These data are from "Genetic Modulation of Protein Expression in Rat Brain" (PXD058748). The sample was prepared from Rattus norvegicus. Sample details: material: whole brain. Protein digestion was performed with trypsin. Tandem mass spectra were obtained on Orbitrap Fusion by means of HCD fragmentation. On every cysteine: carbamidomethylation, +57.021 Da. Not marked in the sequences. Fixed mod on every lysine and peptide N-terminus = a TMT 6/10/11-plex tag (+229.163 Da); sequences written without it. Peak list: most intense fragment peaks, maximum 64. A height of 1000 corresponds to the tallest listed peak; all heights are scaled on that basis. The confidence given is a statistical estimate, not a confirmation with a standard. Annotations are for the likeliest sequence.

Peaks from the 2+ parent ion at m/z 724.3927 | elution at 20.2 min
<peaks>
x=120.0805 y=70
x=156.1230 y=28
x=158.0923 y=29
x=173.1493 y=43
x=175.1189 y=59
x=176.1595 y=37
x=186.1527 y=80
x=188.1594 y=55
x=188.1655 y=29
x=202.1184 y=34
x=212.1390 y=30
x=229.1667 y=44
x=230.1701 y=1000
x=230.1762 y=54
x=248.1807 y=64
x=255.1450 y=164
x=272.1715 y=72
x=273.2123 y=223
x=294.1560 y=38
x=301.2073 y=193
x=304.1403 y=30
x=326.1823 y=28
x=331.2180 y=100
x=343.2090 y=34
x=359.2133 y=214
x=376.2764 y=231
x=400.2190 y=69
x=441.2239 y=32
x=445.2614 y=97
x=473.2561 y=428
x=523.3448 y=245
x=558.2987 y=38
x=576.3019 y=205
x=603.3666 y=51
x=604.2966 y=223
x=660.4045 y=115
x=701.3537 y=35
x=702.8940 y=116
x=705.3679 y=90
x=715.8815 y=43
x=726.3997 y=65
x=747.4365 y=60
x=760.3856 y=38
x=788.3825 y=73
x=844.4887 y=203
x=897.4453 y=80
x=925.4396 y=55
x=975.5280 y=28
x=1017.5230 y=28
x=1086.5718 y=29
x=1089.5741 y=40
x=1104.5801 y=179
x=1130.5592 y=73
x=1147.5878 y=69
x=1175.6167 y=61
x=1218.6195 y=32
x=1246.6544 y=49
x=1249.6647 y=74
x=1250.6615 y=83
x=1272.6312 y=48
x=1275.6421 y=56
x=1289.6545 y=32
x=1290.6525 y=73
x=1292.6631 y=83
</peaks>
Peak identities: 376.2764 y1 +K | 523.3448 y2 +F | 660.4045 y3 +H | 747.4365 y4 +S | 844.4887 y5 +P | 975.5280 y6 +M | 1089.5741 y7 +N | 359.2133 b1 +E | 473.2561 b2 +N | 604.2966 b3 +M | 701.3537 b4 +P | 788.3825 b5 +S | 925.4396 b6 +H | 331.2180 a1 | 445.2614 a2 | 576.3019 a3 | 760.3856 a5 | 897.4453 a6 | 715.8815 precursor-NH3²⁺ | 120.0805 immonium F | 230.1701 whole tag
Candidates, best first:
* ENMPSHFK (very strong, 99%)
Mods: only the fixed ones | Chemical formula: C59[13C]8H104N14[15N]2O17S | Calculated mass: 1446.7695 Da | Error: +0.9 ppm | Explained intensity: 56% | Bonds covered: 7 of 7 | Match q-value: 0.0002 | Observed mass: 1446.771 Da